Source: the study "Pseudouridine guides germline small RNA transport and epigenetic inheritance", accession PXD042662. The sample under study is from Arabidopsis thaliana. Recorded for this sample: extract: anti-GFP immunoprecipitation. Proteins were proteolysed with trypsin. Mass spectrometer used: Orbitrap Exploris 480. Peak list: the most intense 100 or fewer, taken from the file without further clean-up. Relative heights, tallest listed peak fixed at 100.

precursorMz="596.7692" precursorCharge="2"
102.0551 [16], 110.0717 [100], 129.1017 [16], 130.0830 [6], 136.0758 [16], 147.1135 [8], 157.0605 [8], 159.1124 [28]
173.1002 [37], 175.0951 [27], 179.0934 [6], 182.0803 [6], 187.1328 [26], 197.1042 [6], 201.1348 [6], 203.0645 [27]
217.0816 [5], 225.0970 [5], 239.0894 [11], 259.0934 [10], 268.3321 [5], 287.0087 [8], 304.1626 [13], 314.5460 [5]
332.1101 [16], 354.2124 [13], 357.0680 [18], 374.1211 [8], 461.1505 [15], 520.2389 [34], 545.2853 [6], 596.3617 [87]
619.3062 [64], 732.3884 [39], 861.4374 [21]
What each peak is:
m/z 304.1626: y2
m/z 520.2389: y4
m/z 619.3062: y5
m/z 732.3884: y6
m/z 861.4374: y7
m/z 203.0645: b2
m/z 332.1101: b3
m/z 461.1505: b4
m/z 374.1211: int. DEE
m/z 102.0551: imm(E)
Call: SDEEIVSEER [0.99]
Modifications: none
Elemental formula: C47H77N13O23
Bond coverage: 6 of 9
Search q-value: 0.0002
Precursor neutral mass: 1191.524 Da
Order not shown by the fragments: S1-D2, S7-E8, E9-R10